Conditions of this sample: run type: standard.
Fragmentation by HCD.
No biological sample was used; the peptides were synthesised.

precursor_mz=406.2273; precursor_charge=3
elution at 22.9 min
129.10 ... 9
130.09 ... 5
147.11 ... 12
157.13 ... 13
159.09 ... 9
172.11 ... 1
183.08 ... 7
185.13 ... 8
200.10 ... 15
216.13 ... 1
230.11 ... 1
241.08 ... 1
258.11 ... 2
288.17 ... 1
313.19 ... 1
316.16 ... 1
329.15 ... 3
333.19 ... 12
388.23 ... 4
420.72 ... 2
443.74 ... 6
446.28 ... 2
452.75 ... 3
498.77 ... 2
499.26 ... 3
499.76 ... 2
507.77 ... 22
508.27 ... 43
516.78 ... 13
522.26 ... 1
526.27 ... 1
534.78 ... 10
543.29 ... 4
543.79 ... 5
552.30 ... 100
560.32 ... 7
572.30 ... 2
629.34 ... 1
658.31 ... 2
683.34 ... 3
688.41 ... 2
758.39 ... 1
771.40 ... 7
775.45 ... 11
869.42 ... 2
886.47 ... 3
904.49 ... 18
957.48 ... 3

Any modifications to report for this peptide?
Nope.

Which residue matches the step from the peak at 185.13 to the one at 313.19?
The residue matching the gap of 128.06 is glutamine (Q), residue mass 128.06.

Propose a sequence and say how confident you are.
IAQESKNIWK
Chance of being right: 99%

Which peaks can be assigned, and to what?
y1 (147.11), y2 (333.19), y3 (446.28), y4 (560.32), y5 (688.41), y6 (775.45), y6^2 (388.23), y7 (904.49), y7^2 (452.75), y8^2 (516.78), y9^2 (552.30), b2 (185.13), b3 (313.19), b7 (771.40), y1-H2O (129.10), y1-NH3 (130.09), y2-NH3 (316.16), y4-NH3 (543.29), y7-H2O (886.47), y7-H2O^2 (443.74), y8-H2O^2 (507.77), y8-NH3^2 (508.27), y9-NH3^2 (543.79), a2 (157.13), int AQ-CO (172.11), int AQ (200.10), int SK (216.13), int QE-CO (230.11), int QE (258.11), int AQE (329.15), immonium W (159.09)

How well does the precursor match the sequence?
The theoretical value, m/z 406.2277, yields a relative error of -0.9 ppm.